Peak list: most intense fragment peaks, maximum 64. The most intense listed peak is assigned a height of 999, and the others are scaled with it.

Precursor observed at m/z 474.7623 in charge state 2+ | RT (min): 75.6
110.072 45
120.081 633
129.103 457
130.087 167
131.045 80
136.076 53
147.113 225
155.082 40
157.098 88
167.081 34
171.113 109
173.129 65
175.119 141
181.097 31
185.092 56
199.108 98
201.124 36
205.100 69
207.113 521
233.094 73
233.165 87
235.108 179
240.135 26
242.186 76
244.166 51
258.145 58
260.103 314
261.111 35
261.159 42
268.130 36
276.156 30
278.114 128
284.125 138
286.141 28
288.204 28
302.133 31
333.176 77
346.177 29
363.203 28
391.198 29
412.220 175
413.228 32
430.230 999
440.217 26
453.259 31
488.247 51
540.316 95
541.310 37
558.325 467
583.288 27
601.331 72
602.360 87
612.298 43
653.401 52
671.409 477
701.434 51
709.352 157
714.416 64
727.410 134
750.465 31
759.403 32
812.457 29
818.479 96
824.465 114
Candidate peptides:
1) (carb)-SFLKPGEK (confidence 99%)
Mods: carbamylation on the N-terminus | Formula: C43H69N11O13 | Calculated mass: 947.5076 Da | Error: +2.5 ppm | Explained intensity: 63% | Bond coverage: 7 of 7 | Protein match: Paraspeckle component 1 (PSPC1, Q8WXF1) | Location: 69-76 | Protein's organism: Homo sapiens | Stretches of unproven order: none
Peak identities: immonium F 120.081 | y1-H2O 129.103 | y1-NH3 130.087 | b1 131.045 | y1 147.113 | internal PG 155.082 | internal FL-CO 233.165 | internal LK 242.186 | y2-H2O 258.145 | b2-H2O 260.103 | internal FL 261.159 | y2 276.156 | b2 278.114 | internal PGE 284.125 | y3 333.176 | a3 363.203 | b3 391.198 | y4-H2O 412.220 | y4 430.230 | y5-H2O 540.316 | y5 558.325 | y6-H2O 653.401 | y6 671.409 | y7 818.479

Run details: The biological material was derived from Homo sapiens. Recorded for this sample: strain: HEK293T; material: cells; method: Q Exactive, data-dependent MS/MS. Protease for the digest: trypsin. The method of fragmentation was HCD.